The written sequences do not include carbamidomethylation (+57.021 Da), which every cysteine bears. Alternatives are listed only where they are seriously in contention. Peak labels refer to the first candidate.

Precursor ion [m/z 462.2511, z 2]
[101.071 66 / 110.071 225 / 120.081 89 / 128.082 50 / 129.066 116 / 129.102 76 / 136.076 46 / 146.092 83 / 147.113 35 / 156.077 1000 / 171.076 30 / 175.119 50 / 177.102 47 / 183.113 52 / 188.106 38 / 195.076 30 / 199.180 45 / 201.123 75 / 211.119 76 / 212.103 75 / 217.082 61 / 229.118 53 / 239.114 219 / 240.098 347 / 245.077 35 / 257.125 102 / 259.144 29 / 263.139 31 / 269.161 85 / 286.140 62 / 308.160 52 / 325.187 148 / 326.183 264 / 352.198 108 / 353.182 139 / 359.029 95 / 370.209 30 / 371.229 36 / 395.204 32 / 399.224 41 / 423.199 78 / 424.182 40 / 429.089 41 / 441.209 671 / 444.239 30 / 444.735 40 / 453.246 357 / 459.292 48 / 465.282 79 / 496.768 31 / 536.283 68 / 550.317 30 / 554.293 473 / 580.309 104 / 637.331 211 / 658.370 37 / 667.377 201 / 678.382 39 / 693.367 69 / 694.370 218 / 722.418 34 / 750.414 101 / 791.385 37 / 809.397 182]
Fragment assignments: 101.071 (a1); 110.071 (immonium H); 156.077 (y1); 201.123 (int LD-CO); 212.103 (y4-H2O^2); 229.118 (int LD); 239.114 (b2-H2O); 240.098 (b2-NH3); 257.125 (b2); 269.161 (y2); 286.140 (int LDG); 325.187 (y6-H2O^2); 326.183 (y3); 352.198 (b3-H2O); 353.182 (b3-NH3); 370.209 (b3); 399.224 (int ILDG); 423.199 (y4-H2O); 441.209 (y4); 453.246 (p-H2O^2); 465.282 (b4-H2O); 536.283 (y5-H2O); 554.293 (y5); 580.309 (b5-H2O); 637.331 (b6-H2O); 667.377 (y6); 750.414 (b7-H2O)
Candidate peptides: {"QQILDGLH": "confident, 99%"}
PTMs: none; Backbone bonds with an ion: 6 of 7; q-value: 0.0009; Taxon: Homo sapiens; Termini: one end was not made by the enzyme; Stretches of unproven order: none

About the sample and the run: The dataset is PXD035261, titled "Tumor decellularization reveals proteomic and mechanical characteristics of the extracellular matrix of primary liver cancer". organism=Homo sapiens. Enzyme: trypsin. MS2 spectra: HCD, acquired on Orbitrap Fusion Lumos.